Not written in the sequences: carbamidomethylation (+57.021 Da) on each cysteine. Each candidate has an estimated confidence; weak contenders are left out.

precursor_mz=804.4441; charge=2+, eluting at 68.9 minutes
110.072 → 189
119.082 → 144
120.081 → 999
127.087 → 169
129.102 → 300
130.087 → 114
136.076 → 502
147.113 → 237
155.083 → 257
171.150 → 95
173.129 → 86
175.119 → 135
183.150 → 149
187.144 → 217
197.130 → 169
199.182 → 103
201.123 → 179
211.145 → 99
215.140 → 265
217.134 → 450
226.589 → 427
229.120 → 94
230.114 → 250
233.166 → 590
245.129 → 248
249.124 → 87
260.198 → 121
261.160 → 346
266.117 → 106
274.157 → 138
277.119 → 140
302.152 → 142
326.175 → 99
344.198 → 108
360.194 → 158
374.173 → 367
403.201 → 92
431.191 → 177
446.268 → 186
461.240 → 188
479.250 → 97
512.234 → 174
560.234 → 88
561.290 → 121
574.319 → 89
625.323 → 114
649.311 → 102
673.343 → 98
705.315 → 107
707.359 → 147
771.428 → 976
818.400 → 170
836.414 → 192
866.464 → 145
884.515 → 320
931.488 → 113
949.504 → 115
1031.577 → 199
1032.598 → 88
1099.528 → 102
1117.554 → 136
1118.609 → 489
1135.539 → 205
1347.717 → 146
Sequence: LFTQSFLPLDGEIK
Certainty: 99%
Competing matches: n/a
Mods: none
Molecular formula: C76H118N16O22
Precursor mass error: +8.1 ppm
Share of listed intensity explained: 42%
Bonds covered: 9 of 13
Observed mass: 1606.874 Da
Matched peaks:
Imm-F	120.08
y1-H2O	129.10
y1-NH3	130.09
y1	147.11
a2	233.17
y2	260.20
b2	261.16
internal PLD	326.18
b3-H2O	344.20
y4	446.27
internal PLDGE	512.23
y5	561.29
internal PLDGEI	625.32
y7	771.43
y8	884.52
y9	1031.58
y10	1118.61
y12	1347.72

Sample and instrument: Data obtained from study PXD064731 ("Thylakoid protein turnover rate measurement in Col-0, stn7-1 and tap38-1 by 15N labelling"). The sample was sourced from Arabidopsis thaliana. Sample details: strain: Col-0; genotype: wild type; treatment: 15N metabolic labelling. Proteins were digested with trypsin. The mass spectrometer used was Orbitrap Exploris 240, with HCD as the fragmentation method.